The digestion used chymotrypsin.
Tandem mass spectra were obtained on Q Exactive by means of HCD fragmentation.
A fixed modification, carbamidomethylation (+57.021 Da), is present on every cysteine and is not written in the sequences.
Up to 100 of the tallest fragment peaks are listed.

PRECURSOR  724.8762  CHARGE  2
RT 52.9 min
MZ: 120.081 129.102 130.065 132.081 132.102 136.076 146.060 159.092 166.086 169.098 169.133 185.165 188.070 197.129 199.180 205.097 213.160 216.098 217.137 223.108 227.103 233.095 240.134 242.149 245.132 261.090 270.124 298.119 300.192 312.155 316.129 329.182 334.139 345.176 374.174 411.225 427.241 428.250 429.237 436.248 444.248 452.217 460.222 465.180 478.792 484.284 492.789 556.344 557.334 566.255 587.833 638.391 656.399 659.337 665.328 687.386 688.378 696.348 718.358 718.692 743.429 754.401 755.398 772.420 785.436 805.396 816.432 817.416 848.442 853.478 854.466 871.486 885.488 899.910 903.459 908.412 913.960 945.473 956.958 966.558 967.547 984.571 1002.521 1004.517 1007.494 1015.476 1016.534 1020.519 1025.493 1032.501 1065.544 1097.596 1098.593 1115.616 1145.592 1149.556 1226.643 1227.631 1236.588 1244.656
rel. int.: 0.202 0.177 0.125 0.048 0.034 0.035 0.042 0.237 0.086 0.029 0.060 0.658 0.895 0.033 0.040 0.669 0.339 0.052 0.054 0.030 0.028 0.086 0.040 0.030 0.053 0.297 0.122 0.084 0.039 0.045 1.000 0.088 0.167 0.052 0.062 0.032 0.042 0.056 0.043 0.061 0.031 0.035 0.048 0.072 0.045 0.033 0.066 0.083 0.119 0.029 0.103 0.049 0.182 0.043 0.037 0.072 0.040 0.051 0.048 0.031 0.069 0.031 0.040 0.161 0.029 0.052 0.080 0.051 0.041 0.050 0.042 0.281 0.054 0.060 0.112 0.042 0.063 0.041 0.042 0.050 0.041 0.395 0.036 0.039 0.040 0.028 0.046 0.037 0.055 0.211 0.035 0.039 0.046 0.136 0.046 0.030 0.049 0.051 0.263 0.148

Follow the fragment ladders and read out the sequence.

With a charge of 2+, the precursor at m/z 724.8762 amounts to 1447.738 Da as a neutral molecule.

The y ions, taken from the C-terminus, build up from water plus a proton (19.018):
y1 205.097: +186.079 = W
y2 334.139: +129.042 = E
y3 465.180: +131.041 = M
y? 1020.519: +555.339 = a gap (residues unknown)
y? 1149.556: +129.037 = E
y? 1236.588: +87.032 = S
From the final y ion to the whole peptide (MH+): 212.16 = perhaps L/I + V (order unknown)

The b-ion series, read from the N-terminus, with a start of 1.007 (one proton):
b2 213.160: +212.153 = perhaps L/I + V (order unknown)
b3 300.192: +87.032 = S
b4 429.237: +129.045 = E
b5 557.334: +128.097 = K
b6 656.399: +99.065 = V
b7 743.429: +87.030 = S
b8 871.486: +128.057 = Q
b9 984.571: +113.085 = L/I
b10 1115.616: +131.045 = M
b11 1244.656: +129.040 = E
Last b ion to MH+ minus water: 186.08 = W

The steps fix <gap 212.153>SEKVSQLMEW, where a mass stands for residues that they leave open. L = Leu or Ile.

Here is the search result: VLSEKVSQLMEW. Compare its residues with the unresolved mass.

VL accounts for the 212.153 gap (calc. 212.152).
The whole peptide comes to 1447.738 Da, against 1447.738 measured.

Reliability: firm
Fragment annotation: 159.092 [immonium W]; 185.165 [a2]; 205.097 [y1]; 213.160 [b2]; 216.098 [int. SQ]; 217.137 [int. LM-CO]; 233.095 [int. ME-CO]; 242.149 [int. QL]; 245.132 [int. LM]; 261.090 [int. ME]; 300.192 [b3]; 316.129 [y2-H2O]; 329.182 [int. SQL]; 334.139 [y2]; 345.176 [int. SEK]; 374.174 [int. LME]; 411.225 [b4-H2O]; 427.241 [b8-H2O 2+]; 428.250 [int. VSQL]; 429.237 [b4]; 436.248 [b8 2+]; 444.248 [int. SEKV]; 460.222 [int. SQLM]; 465.180 [y3]; 492.789 [b9 2+]; 557.334 [b5]; 638.391 [b6-H2O]; 656.399 [b6]; 743.429 [b7]; 853.478 [b8-H2O]; 854.466 [b8-NH3]; 871.486 [b8]; 966.558 [b9-H2O]; 967.547 [b9-NH3]; 984.571 [b9]; 1020.519 [y8]; 1097.596 [b10-H2O]; 1098.593 [b10-NH3]; 1115.616 [b10]; 1149.556 [y9]; 1226.643 [b11-H2O]; 1227.631 [b11-NH3]; 1236.588 [y10]; 1244.656 [b11]